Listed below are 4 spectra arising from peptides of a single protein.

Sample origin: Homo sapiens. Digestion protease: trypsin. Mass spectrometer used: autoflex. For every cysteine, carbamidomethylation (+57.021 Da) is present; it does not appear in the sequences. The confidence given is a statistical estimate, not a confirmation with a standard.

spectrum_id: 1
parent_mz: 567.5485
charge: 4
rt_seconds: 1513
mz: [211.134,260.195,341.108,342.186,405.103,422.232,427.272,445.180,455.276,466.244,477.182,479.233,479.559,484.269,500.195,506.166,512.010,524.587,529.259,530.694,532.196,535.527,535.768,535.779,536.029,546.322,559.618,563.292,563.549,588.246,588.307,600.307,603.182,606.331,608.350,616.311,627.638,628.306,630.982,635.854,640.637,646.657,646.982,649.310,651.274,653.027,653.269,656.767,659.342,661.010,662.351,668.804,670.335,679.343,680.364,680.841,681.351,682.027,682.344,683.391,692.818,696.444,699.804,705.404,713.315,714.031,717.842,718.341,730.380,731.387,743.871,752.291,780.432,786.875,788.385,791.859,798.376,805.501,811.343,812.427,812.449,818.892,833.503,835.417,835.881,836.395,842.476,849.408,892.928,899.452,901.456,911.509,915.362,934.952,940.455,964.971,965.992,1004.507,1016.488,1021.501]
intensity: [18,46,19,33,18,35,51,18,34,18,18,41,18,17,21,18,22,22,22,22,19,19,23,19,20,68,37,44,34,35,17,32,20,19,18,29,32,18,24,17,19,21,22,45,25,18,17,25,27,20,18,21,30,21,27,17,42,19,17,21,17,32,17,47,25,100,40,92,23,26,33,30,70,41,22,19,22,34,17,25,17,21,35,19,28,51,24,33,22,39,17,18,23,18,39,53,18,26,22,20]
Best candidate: KPLMIIHHLDECPHSQALK (secure)
Fragment ions: 260.195: y2+ +LK; 546.322: y5+ +SQA; 780.432: y7+ +PH; 940.455: y8+ +C; 649.310: y11++ +LDE; 717.842: y12++ +H; 899.452: y15++ +IIH; 964.971: y16++ +M; 681.351: y17+++ +L; 535.527: y18++++ +P; 696.444: b6+; 833.503: b7+ +H; 563.292: parent-NH3++++; 405.103: internal DEC; 705.404: internal PLMIIH; 535.779: y18++++ 13C; 536.029: y18++++ 13C2

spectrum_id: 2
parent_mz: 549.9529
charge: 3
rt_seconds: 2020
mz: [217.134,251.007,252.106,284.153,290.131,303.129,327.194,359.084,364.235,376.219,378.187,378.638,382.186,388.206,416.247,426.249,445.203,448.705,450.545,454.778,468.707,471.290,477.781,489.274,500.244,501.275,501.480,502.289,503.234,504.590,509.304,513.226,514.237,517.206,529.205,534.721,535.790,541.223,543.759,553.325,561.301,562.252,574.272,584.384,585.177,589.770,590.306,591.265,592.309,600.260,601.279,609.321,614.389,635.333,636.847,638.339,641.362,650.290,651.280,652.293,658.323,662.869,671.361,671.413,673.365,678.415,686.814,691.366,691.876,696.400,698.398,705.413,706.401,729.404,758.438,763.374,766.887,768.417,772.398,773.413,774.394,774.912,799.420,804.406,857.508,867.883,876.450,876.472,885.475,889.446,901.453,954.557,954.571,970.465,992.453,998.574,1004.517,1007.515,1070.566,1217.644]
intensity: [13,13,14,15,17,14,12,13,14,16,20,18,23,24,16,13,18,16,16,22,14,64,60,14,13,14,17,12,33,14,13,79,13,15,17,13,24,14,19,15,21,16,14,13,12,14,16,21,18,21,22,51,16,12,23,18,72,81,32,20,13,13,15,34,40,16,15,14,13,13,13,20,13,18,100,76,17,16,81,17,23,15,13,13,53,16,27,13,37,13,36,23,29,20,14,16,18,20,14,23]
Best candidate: TSNKPLMIIHHLDE (secure)
Fragment ions: 513.226: y4+; 650.290: y5+ +H; 763.374: y6+ +I; 382.186: y6++; 876.450: y7+ +I; 1007.515: y8+ +M; 1217.644: y10+ +PL; 609.321: y10++; 673.365: y11++ +K; 303.129: b3+ +TSN; 641.362: b6+ +KPL; 772.398: b7+ +M; 885.475: b8+ +I; 998.574: b9+ +I; 636.847: b11++ +HH; 378.187: b7-NH3++; 364.235: internal IIH; 388.206: internal IHH; 503.234: internal HHLD; 705.413: internal PLMIIH

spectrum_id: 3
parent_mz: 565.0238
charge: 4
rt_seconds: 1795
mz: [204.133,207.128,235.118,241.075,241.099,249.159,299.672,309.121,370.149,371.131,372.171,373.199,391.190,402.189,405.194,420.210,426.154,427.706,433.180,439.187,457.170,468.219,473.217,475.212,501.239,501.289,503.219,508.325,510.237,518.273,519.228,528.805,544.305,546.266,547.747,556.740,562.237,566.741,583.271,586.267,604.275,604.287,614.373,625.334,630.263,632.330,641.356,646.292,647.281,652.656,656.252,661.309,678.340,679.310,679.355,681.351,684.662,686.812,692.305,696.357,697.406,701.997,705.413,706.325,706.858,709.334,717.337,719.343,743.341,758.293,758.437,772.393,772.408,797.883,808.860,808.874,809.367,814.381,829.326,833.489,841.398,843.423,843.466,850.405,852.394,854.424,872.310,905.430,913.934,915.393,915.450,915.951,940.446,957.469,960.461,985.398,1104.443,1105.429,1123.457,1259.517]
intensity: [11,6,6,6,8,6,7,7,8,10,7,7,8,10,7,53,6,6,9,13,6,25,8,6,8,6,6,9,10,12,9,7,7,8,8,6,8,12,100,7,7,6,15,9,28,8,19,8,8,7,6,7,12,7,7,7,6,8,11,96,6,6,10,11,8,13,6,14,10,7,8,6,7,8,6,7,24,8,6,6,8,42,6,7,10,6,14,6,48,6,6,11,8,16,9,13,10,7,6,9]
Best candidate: TSNKPLMIIHHLDECPHSQ (secure)
Fragment ions: 468.219: y4+; 872.310: y7+ +DEC; 985.398: y8+ +L; 1259.517: y10+ +HH; 630.263: y10++; 686.812: y11++ +I; 743.341: y12++ +I; 808.874: y13++ +M; 913.934: y15++ +PL; 719.343: y18+++ +SNK; 641.356: b6+; 772.408: b7+ +M; 370.149: y6-H2O++; 1104.443: y9-H2O+; 1105.429: y9-NH3+; 905.430: y15-NH3++

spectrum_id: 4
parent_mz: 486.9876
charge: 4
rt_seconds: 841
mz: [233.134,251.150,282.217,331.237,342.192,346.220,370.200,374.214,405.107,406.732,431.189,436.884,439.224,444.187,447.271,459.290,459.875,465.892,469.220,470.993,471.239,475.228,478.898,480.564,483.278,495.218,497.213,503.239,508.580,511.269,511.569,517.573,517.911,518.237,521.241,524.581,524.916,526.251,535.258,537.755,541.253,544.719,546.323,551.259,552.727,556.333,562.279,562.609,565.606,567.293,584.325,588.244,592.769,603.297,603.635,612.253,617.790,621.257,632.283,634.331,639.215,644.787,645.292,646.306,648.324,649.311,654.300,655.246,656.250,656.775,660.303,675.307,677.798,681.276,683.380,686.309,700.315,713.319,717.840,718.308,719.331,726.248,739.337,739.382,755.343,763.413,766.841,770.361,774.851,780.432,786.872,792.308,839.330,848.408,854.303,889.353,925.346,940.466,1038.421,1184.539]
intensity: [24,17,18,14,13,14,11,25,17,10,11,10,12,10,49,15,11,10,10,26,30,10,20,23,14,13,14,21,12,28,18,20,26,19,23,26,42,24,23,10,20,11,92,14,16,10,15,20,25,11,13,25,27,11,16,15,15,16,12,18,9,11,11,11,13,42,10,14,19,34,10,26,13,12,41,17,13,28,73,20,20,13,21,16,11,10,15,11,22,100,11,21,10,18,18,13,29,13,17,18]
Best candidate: M[Oxidation]IIHHLDECPHSQALK (secure)
Fragment ions: 331.237: y3+ +ALK; 459.290: y4+ +Q; 546.323: y5+ +S; 683.380: y6+ +H; 342.192: y6++; 780.432: y7+ +P; 940.466: y8+ +C; 535.258: y9++ +E; 1184.539: y10+ +D; 592.769: y10++; 649.311: y11++ +L; 717.840: y12++ +H; 478.898: y12+++; 524.581: y13+++ +H; 562.279: y14+++ +I; 374.214: b3+ +M[Oxidation]II; 511.269: b4+ +H; 648.324: b5+ +H; 503.239: b8++ +LDE; 700.315: b11++ +CPH; 763.413: y7-NH3+; 526.251: y9-H2O++; 447.271: b4-CH4SO+; 584.325: b5-CH4SO+; 233.134: a2+; 346.220: a3+; 470.993: parent-CH4SO++++; 405.107: internal DEC; 495.218: internal HLDE; 521.241: internal PHSQA; 634.331: internal PHSQAL; 471.239: parent-CH4SO++++ 13C; 524.916: y13+++ 13C; 562.609: y14+++ 13C

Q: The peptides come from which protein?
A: Anterior gradient protein 2 homolog (AGR2, O95994).

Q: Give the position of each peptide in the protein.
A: TSNKPLMIIHHLDE (67-80), TSNKPLMIIHHLDECPHSQ (67-85), KPLMIIHHLDECPHSQALK (70-88), MIIHHLDECPHSQALK (73-88).

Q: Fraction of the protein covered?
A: The sequence coverage is 22 of 175 residues, equal to 13%.